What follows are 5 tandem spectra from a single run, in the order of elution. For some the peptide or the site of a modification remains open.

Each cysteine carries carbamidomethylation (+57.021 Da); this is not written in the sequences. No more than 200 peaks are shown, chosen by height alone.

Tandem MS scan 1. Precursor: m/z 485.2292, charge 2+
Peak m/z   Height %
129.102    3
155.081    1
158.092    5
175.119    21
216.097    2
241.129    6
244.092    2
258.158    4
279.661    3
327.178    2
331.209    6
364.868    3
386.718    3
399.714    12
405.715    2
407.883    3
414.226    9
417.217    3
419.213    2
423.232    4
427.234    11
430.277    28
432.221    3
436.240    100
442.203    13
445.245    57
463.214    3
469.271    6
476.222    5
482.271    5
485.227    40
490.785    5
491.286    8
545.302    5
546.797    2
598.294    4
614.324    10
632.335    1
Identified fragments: y1 +R 175.119 | y3 +GV 331.209 | y4 +V 430.277 | y5 +D 545.302 | b2 +TR 258.158 | y1-NH3 158.092 | y6-H3PO4 614.324 | b2-NH3 241.129 | b3-H3PO4 327.178 | b4-H3PO4 442.203 | b6-H3PO4 598.294 | prec-H3PO4²⁺ 436.240 | prec-H2O²⁺ 476.222 | prec²⁺ 485.227
Peptide call: TRS[Phospho]DVGVR
Confidence in the match: probable, 90%
Competing matches: T[Phospho]RSDVGVR (outside chance, 10%)
Too few site-determining ions to place the modification firmly.
Stretches of unproven order: T1-R2, G6-V7

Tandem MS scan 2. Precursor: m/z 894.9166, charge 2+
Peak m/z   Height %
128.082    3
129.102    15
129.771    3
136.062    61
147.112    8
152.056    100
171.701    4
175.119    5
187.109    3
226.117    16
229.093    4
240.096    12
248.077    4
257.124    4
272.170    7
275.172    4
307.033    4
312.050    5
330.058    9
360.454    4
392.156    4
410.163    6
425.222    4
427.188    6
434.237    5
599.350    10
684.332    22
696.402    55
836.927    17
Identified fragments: y1 +K 147.112 | y3 +GA 275.172 | y6 +PNL 599.350 | y7 +P 696.402 | b2 +QQ 257.124 | y1-H2O 129.102 | b2-NH3 240.096 | b4-H2O 427.188
Peptide call: QQSTPQAANS[Phospho]PPNLGAK
Confidence in the match: uncertain, 50%
Competing matches: QQST[Phospho]PQAANSPPNLGAK (outside chance, 30%); QQS[Phospho]TPQAANSPPNLGAK (outside chance, 10%)
Too few site-determining ions to place the modification firmly.

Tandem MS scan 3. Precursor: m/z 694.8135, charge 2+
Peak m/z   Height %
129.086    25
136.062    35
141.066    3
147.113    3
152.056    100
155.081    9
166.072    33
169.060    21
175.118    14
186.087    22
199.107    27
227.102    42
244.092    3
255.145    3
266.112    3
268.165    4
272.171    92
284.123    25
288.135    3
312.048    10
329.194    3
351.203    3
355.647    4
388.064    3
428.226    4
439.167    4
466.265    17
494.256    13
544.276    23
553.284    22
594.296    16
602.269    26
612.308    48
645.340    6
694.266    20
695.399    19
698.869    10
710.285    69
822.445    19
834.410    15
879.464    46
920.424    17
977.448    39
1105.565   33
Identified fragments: y1 +R 175.118 | y2 +P 272.171 | y3 +S[Phospho] 439.167 | y6 +PSS 710.285 | y6²⁺ 355.647 | y8 +PL 920.424 | y9 +G 977.448 | y11²⁺ +PE 602.269 | b2 +GQ 186.087 | y4-H3PO4 428.226 | y6-H3PO4 612.308 | y8-H3PO4 822.445 | y9-H3PO4 879.464 | y11-H3PO4 1105.565 | y11-H3PO4²⁺ 553.284 | b2-NH3 169.060 | b3-NH3 266.112 | a3 255.145 | GP internal 155.081 | PE-CO internal 199.107 | PE internal 227.102 | GPL internal 268.165 | PEG internal 284.123 | PEGPL internal 494.256
Peptide call: GQPEGPLPSSS[Phospho]PR
Confidence in the match: secure, 98%
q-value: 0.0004
Stretches of unproven order: G1-Q2, P3-E4, P6-L7, P8-S10

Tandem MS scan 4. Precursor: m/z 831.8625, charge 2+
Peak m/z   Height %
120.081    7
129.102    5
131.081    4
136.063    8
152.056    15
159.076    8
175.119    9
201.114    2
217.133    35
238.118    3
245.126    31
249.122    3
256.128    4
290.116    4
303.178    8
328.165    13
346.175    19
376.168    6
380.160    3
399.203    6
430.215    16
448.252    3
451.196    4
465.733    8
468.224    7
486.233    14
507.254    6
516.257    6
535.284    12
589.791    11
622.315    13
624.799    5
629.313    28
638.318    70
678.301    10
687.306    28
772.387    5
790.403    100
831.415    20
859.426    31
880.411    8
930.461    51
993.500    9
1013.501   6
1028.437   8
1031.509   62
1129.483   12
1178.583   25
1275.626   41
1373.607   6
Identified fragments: y1 +R 175.119 | y4 +TTA 448.252 | y5 +S 535.284 | y6 +S 622.315 | y8 +PA 790.403 | y10 +AS[Phospho] 1028.437 | y11 +T 1129.483 | y13 +PF 1373.607 | y13²⁺ 687.306 | b2 +SA 159.076 | b3 +M 290.116 | y8-H2O 772.387 | y9-H3PO4 859.426 | y9-H3PO4²⁺ 430.215 | y10-H3PO4 930.461 | y10-H3PO4²⁺ 465.733 | y11-H3PO4 1031.509 | y11-H3PO4²⁺ 516.257 | y12-H3PO4 1178.583 | y12-H3PO4²⁺ 589.791 | y13-H3PO4 1275.626 | y13-H3PO4²⁺ 638.318 | y13-H2O²⁺ 678.301 | a2 131.081 | PF-CO internal 217.133 | PAS-H2O internal 238.118 | PF internal 245.126 | FT internal 249.122 | PAS internal 256.128 | PFT-H2O internal 328.165 | PFT internal 346.175 | MPF internal 376.168 | immonium F 120.081
Peptide call: SAMPFTAS[Phospho]PASSTTAR
Confidence in the match: secure, 99%
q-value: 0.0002
Stretches of unproven order: S1-A2, P4-F5, A7-S8, P9-A10, T13-A15

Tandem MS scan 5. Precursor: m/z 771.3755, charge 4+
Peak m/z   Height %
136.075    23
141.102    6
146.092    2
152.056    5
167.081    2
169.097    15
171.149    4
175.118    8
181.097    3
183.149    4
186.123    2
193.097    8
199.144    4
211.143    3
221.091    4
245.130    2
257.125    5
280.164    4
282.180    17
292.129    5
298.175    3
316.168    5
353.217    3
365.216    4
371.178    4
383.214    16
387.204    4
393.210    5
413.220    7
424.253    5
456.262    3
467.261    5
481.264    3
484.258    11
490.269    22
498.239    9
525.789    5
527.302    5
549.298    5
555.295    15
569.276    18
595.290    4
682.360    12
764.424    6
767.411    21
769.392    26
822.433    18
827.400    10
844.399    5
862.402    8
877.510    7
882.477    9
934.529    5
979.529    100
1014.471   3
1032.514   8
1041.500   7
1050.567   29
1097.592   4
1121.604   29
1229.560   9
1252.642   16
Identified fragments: y1 +R 175.118 | y3 +AH 383.214 | y4 +D 498.239 | y5 +A 569.276 | y6 +L 682.360 | y7 +S 769.392 | y8 +L 882.477 | y9 +P 979.529 | y9²⁺ 490.269 | y10 +A 1050.567 | y10²⁺ 525.789 | y11 +A 1121.604 | y12 +M 1252.642 | y15²⁺ +PAL 767.411 | y9-H2O²⁺ 481.264 | y16-H2O²⁺ 822.433 | b8-H3PO4 862.402 | b10-H3PO4 1032.514 | PA-CO internal 141.102 | PA internal 169.097 | PL-CO internal 183.149 | GY-CO internal 193.097 | PL internal 211.143 | GY internal 221.091 | LM internal 245.130 | QQ internal 257.125 | PSL-H2O internal 280.164 | PAL internal 282.180 | YQ internal 292.129 | PSL internal 298.175 | ALM internal 316.168 | AAPL internal 353.217 | ALMA internal 387.204 | PALM internal 413.220 | PALMA internal 484.258 | PALMAA internal 555.295 | immonium Y 136.075
Peptide call: S[Phospho]KSLS[Phospho]PSLLGYQQPALMAAPLSLADAHR
Confidence in the match: outside chance, 25%
Competing matches: SKSLS[Phospho]PS[Phospho]LLGYQQPALMAAPLSLADAHR (outside chance, 25%); SKS[Phospho]LS[Phospho]PSLLGYQQPALMAAPLSLADAHR (outside chance, 25%); SKS[Phospho]LSPS[Phospho]LLGYQQPALMAAPLSLADAHR (outside chance, 5%)
Too few site-determining ions to place the modification firmly.

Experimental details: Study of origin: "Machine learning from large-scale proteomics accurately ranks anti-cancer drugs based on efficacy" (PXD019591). The sample is from Homo sapiens. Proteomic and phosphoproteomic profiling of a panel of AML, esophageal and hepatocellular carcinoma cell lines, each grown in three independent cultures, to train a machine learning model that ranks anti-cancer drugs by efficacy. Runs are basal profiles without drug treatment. Proteolysis was carried out with trypsin. Spectra from Q Exactive Plus.